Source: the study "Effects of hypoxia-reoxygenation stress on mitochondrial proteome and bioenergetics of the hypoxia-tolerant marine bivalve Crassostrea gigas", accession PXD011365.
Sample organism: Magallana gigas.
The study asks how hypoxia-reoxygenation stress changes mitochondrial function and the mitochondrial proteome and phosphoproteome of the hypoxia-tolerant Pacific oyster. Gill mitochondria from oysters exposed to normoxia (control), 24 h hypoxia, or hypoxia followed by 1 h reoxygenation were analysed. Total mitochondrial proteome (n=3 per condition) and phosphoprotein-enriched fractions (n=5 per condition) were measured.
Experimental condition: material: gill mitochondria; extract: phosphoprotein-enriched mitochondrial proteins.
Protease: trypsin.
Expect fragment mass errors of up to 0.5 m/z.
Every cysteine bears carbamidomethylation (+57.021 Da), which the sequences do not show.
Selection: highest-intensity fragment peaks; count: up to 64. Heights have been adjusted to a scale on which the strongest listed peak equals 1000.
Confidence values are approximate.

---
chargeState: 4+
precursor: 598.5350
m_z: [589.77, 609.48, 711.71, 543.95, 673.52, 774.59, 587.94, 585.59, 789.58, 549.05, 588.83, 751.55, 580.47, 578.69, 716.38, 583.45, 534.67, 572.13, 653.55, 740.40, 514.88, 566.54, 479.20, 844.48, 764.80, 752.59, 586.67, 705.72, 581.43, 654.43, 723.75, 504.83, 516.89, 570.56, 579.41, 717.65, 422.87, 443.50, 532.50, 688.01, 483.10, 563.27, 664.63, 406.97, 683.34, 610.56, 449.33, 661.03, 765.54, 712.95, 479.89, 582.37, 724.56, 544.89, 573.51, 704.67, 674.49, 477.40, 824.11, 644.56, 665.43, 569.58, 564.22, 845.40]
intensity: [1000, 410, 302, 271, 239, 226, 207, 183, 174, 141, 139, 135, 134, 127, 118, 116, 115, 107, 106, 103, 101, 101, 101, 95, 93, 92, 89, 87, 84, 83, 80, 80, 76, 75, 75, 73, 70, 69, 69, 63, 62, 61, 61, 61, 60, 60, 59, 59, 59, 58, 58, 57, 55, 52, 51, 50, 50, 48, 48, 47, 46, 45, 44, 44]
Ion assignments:
716.38	y7
543.95	y10²⁺
609.48	y11²⁺
673.52	y12²⁺
723.75	y13²⁺
711.71	y19³⁺
587.94	b10²⁺
653.55	b11²⁺ or b17³⁺
774.59	y14²⁺ or b13²⁺
844.48	y8 or b7
Matches:
- VCANHYVTTQMELKPNAGSDR | 0.99
Elemental formula: C99H159N31O34S2
Monoisotopic mass: 2390.1107 Da
Matched intensity: 28%
Cleavages seen: 6 of 20
Order taken from the database: V1-C2, A3-T8, E12-K14, P15-R21